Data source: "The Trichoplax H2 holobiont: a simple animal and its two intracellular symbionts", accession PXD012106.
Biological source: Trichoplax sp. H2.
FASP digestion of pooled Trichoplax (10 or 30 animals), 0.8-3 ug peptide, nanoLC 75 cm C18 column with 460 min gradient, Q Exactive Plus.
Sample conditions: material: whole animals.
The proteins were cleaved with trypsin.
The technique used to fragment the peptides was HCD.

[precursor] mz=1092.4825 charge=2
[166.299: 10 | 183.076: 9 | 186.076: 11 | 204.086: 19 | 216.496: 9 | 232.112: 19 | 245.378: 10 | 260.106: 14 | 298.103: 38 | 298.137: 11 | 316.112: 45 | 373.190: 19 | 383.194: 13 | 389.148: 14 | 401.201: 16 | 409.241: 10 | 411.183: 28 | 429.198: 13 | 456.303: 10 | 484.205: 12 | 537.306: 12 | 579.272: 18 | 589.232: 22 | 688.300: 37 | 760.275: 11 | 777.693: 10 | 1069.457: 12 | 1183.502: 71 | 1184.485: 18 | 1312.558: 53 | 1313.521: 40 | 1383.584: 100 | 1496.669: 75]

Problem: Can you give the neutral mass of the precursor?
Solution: 2182.950 Da [(m/z − 1.00728) × 2].

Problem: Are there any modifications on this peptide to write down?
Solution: Yes, it bears carbamidomethylation on C5 and carbamidomethylation on C11.

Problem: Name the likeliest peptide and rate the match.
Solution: EADLC[+57.0215]VLAENC[+57.0215]DEQQYVK
Estimated confidence: 99%
Alternative assignments: none

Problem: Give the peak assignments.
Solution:
- 409.241: y3+
- 537.306: y4+
- 1069.457: y8+
- 1183.502: y9+
- 1312.558: y10+
- 1383.584: y11+
- 1496.669: y12+
- 316.112: b3+
- 429.198: b4+
- 589.232: b5+
- 688.300: b6+
- 183.076: b2-H2O+
- 298.103: b3-H2O+
- 411.183: b4-H2O+
- 401.201: a4+
- 232.112: internal C[+57.0215]V-CO
- 260.106: internal C[+57.0215]V
- 373.190: internal LC[+57.0215]V
- 389.148: internal DLC[+57.0215]

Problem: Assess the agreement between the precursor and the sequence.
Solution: Theoretical m/z = 1092.4828, thus error = -0.3 ppm.